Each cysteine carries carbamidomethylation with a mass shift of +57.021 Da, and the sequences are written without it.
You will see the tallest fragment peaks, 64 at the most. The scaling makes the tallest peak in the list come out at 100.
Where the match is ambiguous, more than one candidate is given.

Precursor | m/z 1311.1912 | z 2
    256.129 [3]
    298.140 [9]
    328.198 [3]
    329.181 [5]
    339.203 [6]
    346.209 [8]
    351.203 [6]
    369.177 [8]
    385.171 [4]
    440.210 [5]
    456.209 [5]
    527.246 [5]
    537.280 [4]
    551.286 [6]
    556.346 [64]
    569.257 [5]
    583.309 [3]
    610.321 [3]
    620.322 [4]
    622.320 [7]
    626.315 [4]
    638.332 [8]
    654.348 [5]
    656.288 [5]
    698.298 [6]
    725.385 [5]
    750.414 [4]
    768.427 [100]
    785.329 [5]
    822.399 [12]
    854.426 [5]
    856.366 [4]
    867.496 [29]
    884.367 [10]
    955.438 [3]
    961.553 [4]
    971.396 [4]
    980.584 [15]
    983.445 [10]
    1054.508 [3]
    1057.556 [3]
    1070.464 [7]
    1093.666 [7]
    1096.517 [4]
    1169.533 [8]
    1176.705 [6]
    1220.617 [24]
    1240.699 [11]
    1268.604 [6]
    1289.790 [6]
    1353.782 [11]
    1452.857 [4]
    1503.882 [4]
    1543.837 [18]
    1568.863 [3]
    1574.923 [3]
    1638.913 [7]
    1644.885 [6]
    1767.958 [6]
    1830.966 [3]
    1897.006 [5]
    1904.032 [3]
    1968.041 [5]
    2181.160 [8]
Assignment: VVSPAEAAEEADVIM[+15.9949]ILVPDPIQAK (secure)
Theoretical neutral mass: 2620.3670 Da
Bonds covered: 15 of 24
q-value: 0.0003
Protein: Ketol-acid reductoisomerase (NADP(+)) (ilvC, A0ABY3YYL1)
Order taken from the database: V1-E6, P19-D20, P21-I22, Q23-K25
Fragment ions: 346.209 is y3 +QAK | 556.346 is y5 +PI | 768.427 is y7 +PD | 867.496 is y8 +V | 980.584 is y9 +L | 1093.666 is y10 +I | 1240.699 is y11 +M[+15.9949] | 1353.782 is y12 +I | 1452.857 is y13 +V | 1638.913 is y15 +AD | 1767.958 is y16 +E | 1897.006 is y17 +E | 1968.041 is y18 +A | 583.309 is b6 | 654.348 is b7 +A | 725.385 is b8 +A | 854.426 is b9 +E | 1054.508 is b11 +EA | 1169.533 is b12 +D | 1268.604 is b13 +V | 328.198 is y3-H2O | 329.181 is y3-NH3 | 750.414 is y7-H2O | 1176.705 is y11-CH4SO | 1289.790 is y12-CH4SO | 1503.882 is y14-CH4SO | 1574.923 is y15-CH4SO | 1904.032 is y18-CH4SO | 256.129 is internal-SPA | 298.140 is internal-PAE | 339.203 is internal-PIQ | 369.177 is internal-PAEA | 385.171 is internal-SPAE | 551.286 is internal-PDPIQ | 569.257 is internal-PAEAAE | 622.320 is internal-PDPIQA

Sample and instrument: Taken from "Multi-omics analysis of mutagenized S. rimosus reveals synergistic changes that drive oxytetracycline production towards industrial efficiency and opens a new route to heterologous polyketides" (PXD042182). The sample was sourced from Streptomyces rimosus subsp. rimosus. Experimental condition: material: cells. Digestion of the proteins employed trypsin. Measurements were performed with Q Exactive HF as the instrument. Where isotope peaks gave a fragment's charge, it was converted to its singly charged m/z.